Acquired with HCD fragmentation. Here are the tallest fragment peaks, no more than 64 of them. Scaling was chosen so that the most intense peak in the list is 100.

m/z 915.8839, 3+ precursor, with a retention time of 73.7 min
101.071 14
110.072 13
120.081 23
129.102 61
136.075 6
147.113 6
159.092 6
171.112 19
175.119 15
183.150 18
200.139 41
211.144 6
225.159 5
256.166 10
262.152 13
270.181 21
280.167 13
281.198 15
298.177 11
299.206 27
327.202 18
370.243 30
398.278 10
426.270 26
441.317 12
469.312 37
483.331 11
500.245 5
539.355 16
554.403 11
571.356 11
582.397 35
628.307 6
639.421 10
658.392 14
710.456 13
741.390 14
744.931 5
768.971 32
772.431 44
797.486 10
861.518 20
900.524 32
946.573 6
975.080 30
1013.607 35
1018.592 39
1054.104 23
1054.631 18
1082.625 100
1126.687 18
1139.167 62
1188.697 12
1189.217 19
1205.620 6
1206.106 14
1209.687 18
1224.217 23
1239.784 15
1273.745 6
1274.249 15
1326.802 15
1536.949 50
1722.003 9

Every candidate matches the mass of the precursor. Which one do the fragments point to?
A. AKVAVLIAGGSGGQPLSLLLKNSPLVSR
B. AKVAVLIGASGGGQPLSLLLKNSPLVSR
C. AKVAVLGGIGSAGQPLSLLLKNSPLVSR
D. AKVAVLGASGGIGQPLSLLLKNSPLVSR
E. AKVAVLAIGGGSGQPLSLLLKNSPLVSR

D, i.e. AKVAVLGASGGIGQPLSLLLKNSPLVSR.

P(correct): 99%
Fragment assignments: 175.119: y1+; 262.152: y2+; 571.356: y5+; 658.392: y6+; 772.431: y7+; 900.524: y8+; 1013.607: y9+; 1126.687: y10+; 1239.784: y11+; 1326.802: y12+; 1536.949: y14+; 768.971: y14++; 1722.003: y16+; 861.518: y16++; 946.573: y18++; 975.080: y19++; 1018.592: y20++; 1054.104: y21++; 1082.625: y22++; 1139.167: y23++; 1188.697: y24++; 1224.217: y25++; 1273.745: y26++; 200.139: b2+; 299.206: b3+; 370.243: b4+; 469.312: b5+; 582.397: b6+; 639.421: b7+; 710.456: b8+; 797.486: b9+; 1209.687: b14+; 281.198: b3-H2O+; 744.931: b17-H2O++; 441.317: a5+; 554.403: a6+; 171.112: internal VA; 183.150: internal PL-CO; 211.144: internal PL; 270.181: internal VAV; 280.167: internal PLS-H2O; 298.177: internal PLS; 398.278: internal KVAV; 101.071: imm(Q); 1274.249: y26++ M+1